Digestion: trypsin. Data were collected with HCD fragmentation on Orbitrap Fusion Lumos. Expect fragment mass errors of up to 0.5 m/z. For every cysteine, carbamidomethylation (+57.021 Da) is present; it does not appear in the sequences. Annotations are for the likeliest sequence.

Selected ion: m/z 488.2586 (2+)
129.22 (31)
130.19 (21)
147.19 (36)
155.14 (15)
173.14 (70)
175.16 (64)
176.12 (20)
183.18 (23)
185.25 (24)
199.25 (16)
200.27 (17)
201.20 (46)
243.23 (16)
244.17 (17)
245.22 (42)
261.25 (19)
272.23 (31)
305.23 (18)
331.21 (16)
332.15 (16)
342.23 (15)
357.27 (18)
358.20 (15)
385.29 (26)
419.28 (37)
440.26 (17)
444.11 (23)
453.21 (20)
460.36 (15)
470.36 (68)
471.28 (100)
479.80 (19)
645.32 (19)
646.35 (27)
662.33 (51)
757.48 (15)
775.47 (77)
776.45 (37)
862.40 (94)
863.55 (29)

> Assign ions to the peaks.
147.19 is y_1 +K, 261.25 is y_2 +N, 419.28 is y_4 +SA, 646.35 is y_6 +NI, 775.47 is y_7 +E, 862.40 is y_8 +S, 201.20 is b_2 +LS, 129.22 is y_1-H2O, 243.23 is y_2-H2O, 244.17 is y_2-NH3, 757.48 is y_7-H2O, 183.18 is b_2-H2O, 173.14 is a_2, 776.45 is y_7 13C, 863.55 is y_8 13C

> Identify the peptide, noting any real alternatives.
LSENISANK (confidence 0.99)

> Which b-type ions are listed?
b2.

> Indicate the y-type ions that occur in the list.
y1, y2, y4, y6, y7 and y8.